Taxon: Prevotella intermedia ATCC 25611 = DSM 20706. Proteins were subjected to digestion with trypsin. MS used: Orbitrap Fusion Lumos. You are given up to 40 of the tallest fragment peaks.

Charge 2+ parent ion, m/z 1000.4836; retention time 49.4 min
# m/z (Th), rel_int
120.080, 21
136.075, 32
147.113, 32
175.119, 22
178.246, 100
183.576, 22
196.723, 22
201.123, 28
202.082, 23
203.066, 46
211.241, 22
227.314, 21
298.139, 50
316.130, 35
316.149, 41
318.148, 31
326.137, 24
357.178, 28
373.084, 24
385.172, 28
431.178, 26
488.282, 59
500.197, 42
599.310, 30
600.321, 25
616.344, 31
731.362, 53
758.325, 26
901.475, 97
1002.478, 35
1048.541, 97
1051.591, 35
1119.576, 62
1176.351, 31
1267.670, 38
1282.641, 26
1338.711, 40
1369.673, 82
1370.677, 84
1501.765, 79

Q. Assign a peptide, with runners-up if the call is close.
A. SDIDSLSYAFGIDQGQGVK (prob. 99%)

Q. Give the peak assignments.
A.
* 120.080 = F immonium
* 136.075 = Y immonium
* 147.113 = y1
* 201.123 = int SL
* 203.066 = b2
* 298.139 = b3-H2O
* 316.149 = b3
* 357.178 = int IDQ
* 431.178 = b4
* 488.282 = y5
* 500.197 = b5-H2O
* 599.310 = y6-NH3
* 616.344 = y6
* 731.362 = y7
* 901.475 = y9
* 1048.541 = y10
* 1119.576 = y11
* 1282.641 = y12
* 1369.673 = y13
* 1370.677 = y13 M+1